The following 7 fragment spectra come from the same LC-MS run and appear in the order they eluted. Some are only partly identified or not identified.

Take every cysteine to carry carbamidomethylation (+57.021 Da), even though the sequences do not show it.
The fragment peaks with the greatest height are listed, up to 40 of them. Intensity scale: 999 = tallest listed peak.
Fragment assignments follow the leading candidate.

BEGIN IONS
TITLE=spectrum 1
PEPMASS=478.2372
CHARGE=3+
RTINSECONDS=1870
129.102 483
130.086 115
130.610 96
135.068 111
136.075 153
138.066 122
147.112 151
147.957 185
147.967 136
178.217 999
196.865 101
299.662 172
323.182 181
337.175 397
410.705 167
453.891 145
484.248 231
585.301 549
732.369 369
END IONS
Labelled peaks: 147.112 = y1 +K; 484.248 = y4 +HEA; 585.301 = y5 +T; 732.369 = y6 +F; 129.102 = y1-H2O; 130.086 = y1-NH3; 136.075 = imm(Y)
First choice: HK(gg)GTYFTHEAK
Confidence in the match: strong
Theoretical neutral mass: 1431.6895 Da | Error: +0.2 ppm | Cleavages seen: 4 of 10 | Protein: Cell adhesion molecule 1 (CADM1, Q9BY67)

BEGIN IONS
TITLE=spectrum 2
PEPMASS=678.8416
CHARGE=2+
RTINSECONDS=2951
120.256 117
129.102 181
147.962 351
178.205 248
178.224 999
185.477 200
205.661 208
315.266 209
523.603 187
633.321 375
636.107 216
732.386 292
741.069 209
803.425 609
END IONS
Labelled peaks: 633.321 = y5; 732.386 = y6 +V; 803.425 = y7 +A
First choice: (pyro)-QEAK(gg)AVVEETR
Confidence in the match: strong
Theoretical neutral mass: 1355.6681 Da | Error: +0.4 ppm | Cleavages seen: 3 of 10 | Protein: Syntaxin-binding protein 4 (STXBP4, Q6ZWJ1)

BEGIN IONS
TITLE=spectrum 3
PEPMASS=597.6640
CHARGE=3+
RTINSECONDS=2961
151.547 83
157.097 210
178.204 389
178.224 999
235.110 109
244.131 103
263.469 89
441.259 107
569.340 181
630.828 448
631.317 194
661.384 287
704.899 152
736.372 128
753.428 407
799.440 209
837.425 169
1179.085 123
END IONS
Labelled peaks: 799.440 = y6; 569.340 = y9^2 +PIK; 661.384 = y11^2 +PS; 704.899 = y12^2 +S; 753.428 = y13^2 +P; 157.097 = b2 +GV; 631.317 = b13^2
First choice: GVEPSPSPIKPGDIK(gg)R
Confidence in the match: strong
Theoretical neutral mass: 1789.9686 Da | Error: +0.9 ppm | Cleavages seen: 7 of 15 | Protein: Ubiquitin recognition factor in ER-associated degradation protein 1 (UFD1, Q92890)

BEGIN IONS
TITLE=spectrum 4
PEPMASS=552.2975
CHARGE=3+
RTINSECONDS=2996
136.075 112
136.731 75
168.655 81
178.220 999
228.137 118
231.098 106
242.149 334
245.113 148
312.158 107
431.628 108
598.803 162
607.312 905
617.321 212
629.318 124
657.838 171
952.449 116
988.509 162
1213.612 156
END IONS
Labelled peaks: 1213.612 = y9; 607.312 = y9^2; 242.149 = b2 +QI; 598.803 = y9-NH3^2
First choice: QILSK(gg)IPDEINDR
Confidence in the match: weak

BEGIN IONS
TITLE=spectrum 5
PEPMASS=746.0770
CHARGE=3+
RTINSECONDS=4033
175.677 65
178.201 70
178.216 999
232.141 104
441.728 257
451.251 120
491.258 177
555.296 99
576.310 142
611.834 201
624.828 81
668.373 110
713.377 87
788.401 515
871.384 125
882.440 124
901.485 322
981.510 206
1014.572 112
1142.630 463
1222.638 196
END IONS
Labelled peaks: 232.141 = y2 +GR; 788.401 = y6; 901.485 = y7 +I; 451.251 = y7^2; 1014.572 = y8 +L; 1142.630 = y10 +GA; 882.440 = b8; 441.728 = b8^2; 981.510 = b9 +V; 491.258 = b9^2; 576.310 = b11^2 +IG; 1222.638 = b12 +A; 611.834 = b12^2; 668.373 = b13^2 +L; 713.377 = y5-H2O
First choice: SQEGRPVQVIGALIGK(gg)QEGR
Confidence in the match: strong
Theoretical neutral mass: 2235.2084 Da | Error: +0.4 ppm | Cleavages seen: 8 of 19 | Protein: COP9 signalosome complex subunit 6 (COPS6, Q7L5N1)

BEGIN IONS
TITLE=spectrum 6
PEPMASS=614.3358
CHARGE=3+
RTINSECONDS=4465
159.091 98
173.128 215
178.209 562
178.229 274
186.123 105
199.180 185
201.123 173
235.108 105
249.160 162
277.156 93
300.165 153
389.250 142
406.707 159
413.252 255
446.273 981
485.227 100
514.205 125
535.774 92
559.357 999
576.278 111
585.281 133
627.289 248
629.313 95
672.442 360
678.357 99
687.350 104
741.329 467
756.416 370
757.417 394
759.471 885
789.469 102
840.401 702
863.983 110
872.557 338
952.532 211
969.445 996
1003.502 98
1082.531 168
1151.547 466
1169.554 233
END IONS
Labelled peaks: 389.250 = y2 +K(gg)K; 446.273 = y3 +G; 559.357 = y4 +L; 672.442 = y5 +L; 759.471 = y6 +S; 872.557 = y7 +L; 514.205 = b4; 627.289 = b5 +I; 741.329 = b6 +N; 840.401 = b7 +V; 969.445 = b8 +E; 485.227 = b8^2; 1082.531 = b9 +L; 1169.554 = b10 +S; 585.281 = b10^2; 1151.547 = b10-H2O; 576.278 = b10-H2O^2; 235.108 = a2; 173.128 = internal LS-CO; 201.123 = internal LS; 300.165 = internal GK(gg); 413.252 = internal LGK(gg)
First choice: DFNHINVELSLLGK(gg)K
Confidence in the match: weak
Lower-ranked matches: DFNHINVELSLLGKK(gg) (very weak)
Protein: Large ribosomal subunit protein uL6 (RPL9, P32969)

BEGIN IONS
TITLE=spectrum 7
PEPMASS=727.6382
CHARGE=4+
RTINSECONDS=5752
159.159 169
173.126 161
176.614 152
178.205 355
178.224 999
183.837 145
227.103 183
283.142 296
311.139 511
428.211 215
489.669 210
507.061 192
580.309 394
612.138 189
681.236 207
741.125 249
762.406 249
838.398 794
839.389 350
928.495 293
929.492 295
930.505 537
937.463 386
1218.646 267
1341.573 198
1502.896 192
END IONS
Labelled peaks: 580.309 = y4; 838.398 = y6 +EE; 937.463 = y7 +V; 1218.646 = y10 +PAL; 311.139 = b2 +YF; 928.495 = b6; 929.492 = b15^2; 283.142 = a2
First choice: YFVLYK(gg)PPPKDNIPALVEEYLER
Confidence in the match: moderate
Lower-ranked matches: YFVLYKPPPK(gg)DNIPALVEEYLER (very weak)
Protein: Activating signal cointegrator 1 complex subunit 2 (ASCC2, Q9H1I8)

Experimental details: Sample origin: Homo sapiens. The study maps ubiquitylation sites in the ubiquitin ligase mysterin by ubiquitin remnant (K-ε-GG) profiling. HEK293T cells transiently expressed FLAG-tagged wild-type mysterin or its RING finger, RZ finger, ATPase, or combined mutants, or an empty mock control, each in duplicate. The sample: strain: HEK293T; material: cells; genotype: mysterin wild type overexpression; extract: K-ε-GG ubiquitin remnant peptide enrichment. Protease used: trypsin. MS/MS on Orbitrap Fusion Lumos, fragmentation by HCD.